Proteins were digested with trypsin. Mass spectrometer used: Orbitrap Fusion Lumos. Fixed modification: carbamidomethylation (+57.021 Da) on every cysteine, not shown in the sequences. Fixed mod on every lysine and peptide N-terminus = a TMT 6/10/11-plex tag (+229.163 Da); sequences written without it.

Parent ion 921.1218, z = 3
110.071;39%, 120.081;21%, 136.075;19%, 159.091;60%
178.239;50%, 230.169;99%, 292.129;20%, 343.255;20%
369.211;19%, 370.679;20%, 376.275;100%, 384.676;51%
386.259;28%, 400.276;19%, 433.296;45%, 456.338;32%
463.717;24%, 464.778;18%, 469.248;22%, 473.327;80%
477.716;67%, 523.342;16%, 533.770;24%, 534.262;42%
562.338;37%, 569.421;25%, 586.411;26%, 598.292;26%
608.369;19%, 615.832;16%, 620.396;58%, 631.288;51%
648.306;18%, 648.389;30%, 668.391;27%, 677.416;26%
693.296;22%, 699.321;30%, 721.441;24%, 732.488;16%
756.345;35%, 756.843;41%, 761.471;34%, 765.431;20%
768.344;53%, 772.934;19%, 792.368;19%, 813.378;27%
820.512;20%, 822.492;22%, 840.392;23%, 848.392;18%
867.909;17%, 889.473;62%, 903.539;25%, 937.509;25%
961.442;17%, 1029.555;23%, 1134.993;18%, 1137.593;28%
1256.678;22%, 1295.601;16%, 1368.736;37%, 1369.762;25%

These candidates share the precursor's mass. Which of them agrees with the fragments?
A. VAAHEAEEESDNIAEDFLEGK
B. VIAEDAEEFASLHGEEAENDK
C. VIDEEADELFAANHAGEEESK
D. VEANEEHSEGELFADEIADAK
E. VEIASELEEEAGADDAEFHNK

Selected: A, VAAHEAEEESDNIAEDFLEGK. Matched b and y ions per candidate: 14 for A, 1 for B, 1 for C, 2 for D and 1 for E.

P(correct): 0.99
Peak labels: y1 at 376.275, tag ion at 230.169, y2 at 433.296, b12^2 M+1 at 756.843, imm H at 110.071, y3 at 562.338, b12^2 at 756.345, b11^2 at 699.321, y8 at 1137.593, b9^2 at 598.292, b8^2 at 533.770, y5 at 822.492, b7^2 at 469.248, imm F at 120.081, b4 at 608.369, b5^2 at 369.211, b2 at 400.276, b14^2 at 848.392, b16-H2O^2 at 961.442